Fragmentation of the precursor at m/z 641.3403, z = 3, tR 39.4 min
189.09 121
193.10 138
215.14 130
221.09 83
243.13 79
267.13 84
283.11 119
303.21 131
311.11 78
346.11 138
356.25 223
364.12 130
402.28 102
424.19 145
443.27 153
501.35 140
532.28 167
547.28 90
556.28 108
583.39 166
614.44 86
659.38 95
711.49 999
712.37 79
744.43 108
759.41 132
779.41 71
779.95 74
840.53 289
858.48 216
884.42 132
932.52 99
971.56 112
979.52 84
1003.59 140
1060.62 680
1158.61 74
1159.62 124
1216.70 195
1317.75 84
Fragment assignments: 303.21 [y2+ +RK] | 402.28 [y3+ +V] | 501.35 [y4+ +V] | 614.44 [y5+ +L] | 711.49 [y6+ +P] | 356.25 [y6++] | 840.53 [y7+ +E] | 1003.59 [y8+ +Y] | 1060.62 [y9+ +G] | 1216.70 [y11+ +GV] | 1317.75 [y12+ +T] | 659.38 [y12++] | 744.43 [y14++ +GL] | 779.95 [y15++ +A] | 364.12 [b3+ +DTM(+15.99)] | 346.11 [b3-H2O+] | 189.09 [a2+] | 193.10 [internal GY-CO] | 215.14 [internal LT] | 221.09 [internal GY]
Matches:
  DTM(+15.99)AGLTGVGYEPLVVRK (0.99)
Modifications: oxidation on M3
Calculated monoisotopic mass: 1920.9979 Da
Intensity explained: 64%
From protein: Uncharacterized protein (CT0347, Q8KFH9)
Location: 115-132
Species: Chlorobaculum tepidum
Precursor neutral mass: 1920.999 Da
Stretches of unproven order: D1-M3, G5-L6, G8-V9, R17-K18
Probable second peptide in the scan: M(+15.99)YLVNLGVSGGR, 2+, precursor 641.33. Ions: 311.11 [b2+] | 424.19 [b3+] | 532.28 [y6+] | 759.41 [y8+] | 858.48 [y9+] | 971.56 [y10+]

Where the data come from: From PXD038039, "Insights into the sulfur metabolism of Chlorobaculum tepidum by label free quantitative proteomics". The sample analysed here came from Chlorobaculum tepidum TLS. Proteins were proteolysed with trypsin. Frag. method: HCD.